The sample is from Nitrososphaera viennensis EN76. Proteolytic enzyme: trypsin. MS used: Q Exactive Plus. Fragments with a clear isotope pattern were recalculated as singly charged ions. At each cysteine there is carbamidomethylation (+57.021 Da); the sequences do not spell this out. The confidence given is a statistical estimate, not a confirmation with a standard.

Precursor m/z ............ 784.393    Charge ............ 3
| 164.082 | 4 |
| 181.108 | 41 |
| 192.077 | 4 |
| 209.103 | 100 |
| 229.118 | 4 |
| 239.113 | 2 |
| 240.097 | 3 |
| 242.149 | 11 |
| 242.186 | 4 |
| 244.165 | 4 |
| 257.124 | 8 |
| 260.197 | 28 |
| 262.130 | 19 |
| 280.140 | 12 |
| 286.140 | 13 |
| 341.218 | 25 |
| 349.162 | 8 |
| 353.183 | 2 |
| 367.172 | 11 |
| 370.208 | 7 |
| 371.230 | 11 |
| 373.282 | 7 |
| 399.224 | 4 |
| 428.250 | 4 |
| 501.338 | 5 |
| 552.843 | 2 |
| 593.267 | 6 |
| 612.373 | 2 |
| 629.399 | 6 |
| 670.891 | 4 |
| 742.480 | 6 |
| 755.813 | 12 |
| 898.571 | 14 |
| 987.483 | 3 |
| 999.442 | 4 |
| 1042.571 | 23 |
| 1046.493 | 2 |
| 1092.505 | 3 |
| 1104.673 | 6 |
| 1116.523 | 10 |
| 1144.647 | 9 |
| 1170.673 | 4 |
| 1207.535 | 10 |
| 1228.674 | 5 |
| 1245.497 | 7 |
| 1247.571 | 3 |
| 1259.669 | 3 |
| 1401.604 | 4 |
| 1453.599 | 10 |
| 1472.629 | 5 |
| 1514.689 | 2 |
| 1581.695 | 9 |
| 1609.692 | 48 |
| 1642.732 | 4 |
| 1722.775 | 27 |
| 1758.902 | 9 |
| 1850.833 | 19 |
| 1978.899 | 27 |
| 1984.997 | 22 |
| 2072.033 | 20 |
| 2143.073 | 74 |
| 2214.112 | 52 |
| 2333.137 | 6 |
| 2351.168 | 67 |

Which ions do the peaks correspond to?
260.197 y2 +LK; 373.282 y3 +I; 501.338 y4 +Q; 629.399 y5 +Q; 742.480 y6 +I; 898.571 y8 +GV; 1144.647 y10 +MD; 1259.669 y11 +D; 1758.902 y15; 1984.997 y17 +PE; 2072.033 y18 +S; 2143.073 y19 +A; 2214.112 y20 +A; 209.103 b2 +HA; 280.140 b3 +A; 367.172 b4 +S; 593.267 b6 +PE; 1092.505 b10; 1207.535 b11 +D; 1453.599 b13 +MD; 755.813 b14++ +G; 1609.692 b15 +V; 1722.775 b16 +I; 1850.833 b17 +Q; 1978.899 b18 +Q; 1046.493 b19++ +I; 242.186 y2-H2O; 612.373 y5-NH3; 262.130 b3-H2O; 349.162 b4-H2O; 181.108 a2; 1581.695 a15; 2351.168 p; 229.118 int EV; 242.149 int IQ; 257.124 int QQ; 341.218 int VIQ; 370.208 int IQQ

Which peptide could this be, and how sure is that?
HAASPEVREDDMDGVIQQILK
Confidence: firm
Not ruled out: none close